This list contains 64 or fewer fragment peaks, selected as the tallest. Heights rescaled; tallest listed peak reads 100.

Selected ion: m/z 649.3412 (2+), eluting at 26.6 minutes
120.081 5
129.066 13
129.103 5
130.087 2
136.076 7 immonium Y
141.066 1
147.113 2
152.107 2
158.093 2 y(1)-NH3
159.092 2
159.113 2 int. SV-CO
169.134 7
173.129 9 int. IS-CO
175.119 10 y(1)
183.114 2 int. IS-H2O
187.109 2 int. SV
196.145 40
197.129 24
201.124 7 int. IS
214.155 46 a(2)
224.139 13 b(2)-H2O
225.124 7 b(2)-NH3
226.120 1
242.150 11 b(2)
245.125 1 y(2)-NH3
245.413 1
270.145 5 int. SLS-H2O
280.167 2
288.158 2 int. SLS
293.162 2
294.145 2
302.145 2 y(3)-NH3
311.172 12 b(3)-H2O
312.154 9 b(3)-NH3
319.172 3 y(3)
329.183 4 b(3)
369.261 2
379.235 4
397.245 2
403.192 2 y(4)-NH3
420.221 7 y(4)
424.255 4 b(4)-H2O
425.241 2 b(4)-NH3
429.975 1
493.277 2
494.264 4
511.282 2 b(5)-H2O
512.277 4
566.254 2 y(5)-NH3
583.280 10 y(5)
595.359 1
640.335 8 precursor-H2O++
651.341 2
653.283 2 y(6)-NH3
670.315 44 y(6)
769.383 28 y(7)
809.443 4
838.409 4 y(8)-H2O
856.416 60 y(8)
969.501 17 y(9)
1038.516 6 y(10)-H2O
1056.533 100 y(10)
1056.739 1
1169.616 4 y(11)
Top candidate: QISLSVSYTGSR [0.99]
PTMs: none | Elemental formula: C55H92N16O20 | Calculated monoisotopic mass: 1296.6674 Da | Taxon: Homo sapiens | Neutral mass: 1296.668 Da

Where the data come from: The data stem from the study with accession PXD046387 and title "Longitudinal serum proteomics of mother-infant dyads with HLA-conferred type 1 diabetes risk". The material is from Homo sapiens. Experimental condition: material: serum; clinical group: HLA-conferred type 1 diabetes risk. The proteins underwent trypsin digestion. Acquisition details: instrument Q Exactive HF, fragmentation HCD.